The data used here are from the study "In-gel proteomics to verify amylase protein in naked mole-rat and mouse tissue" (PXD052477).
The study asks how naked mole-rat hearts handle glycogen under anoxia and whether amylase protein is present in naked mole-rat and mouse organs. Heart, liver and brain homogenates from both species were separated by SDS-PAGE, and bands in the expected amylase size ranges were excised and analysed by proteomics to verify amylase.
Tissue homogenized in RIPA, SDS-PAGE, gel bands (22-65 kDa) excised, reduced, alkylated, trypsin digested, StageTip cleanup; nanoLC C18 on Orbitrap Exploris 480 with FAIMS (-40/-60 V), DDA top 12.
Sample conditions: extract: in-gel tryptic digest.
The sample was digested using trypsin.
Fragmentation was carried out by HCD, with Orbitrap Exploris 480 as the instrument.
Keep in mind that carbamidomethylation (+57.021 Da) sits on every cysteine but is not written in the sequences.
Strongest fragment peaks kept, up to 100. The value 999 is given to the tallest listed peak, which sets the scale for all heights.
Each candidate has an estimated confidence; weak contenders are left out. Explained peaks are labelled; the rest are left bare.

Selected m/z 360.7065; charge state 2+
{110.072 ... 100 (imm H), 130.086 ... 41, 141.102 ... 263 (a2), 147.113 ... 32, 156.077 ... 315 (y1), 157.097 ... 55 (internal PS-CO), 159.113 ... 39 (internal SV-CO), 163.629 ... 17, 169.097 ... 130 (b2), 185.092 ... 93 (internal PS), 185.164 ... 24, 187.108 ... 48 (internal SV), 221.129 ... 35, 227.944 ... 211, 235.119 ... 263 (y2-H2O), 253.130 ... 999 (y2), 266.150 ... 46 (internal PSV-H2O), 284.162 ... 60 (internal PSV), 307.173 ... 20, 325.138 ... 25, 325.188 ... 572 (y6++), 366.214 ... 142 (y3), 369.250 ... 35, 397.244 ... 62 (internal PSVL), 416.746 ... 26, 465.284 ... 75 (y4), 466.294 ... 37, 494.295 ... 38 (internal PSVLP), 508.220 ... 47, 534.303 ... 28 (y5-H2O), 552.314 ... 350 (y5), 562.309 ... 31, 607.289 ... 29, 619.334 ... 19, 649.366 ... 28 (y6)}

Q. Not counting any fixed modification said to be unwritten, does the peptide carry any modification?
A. No modifications to list.

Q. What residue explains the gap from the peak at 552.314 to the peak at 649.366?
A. The distance between the peaks is 97.052, which fits the residue mass of proline (P), 97.053.

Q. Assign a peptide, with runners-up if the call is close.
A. APSVLPH (confidence 99%)

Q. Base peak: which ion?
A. The peak at m/z 253.130 is assigned to y2, which represents the last 2 residues (PH), charge 1+.

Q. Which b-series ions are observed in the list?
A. b2.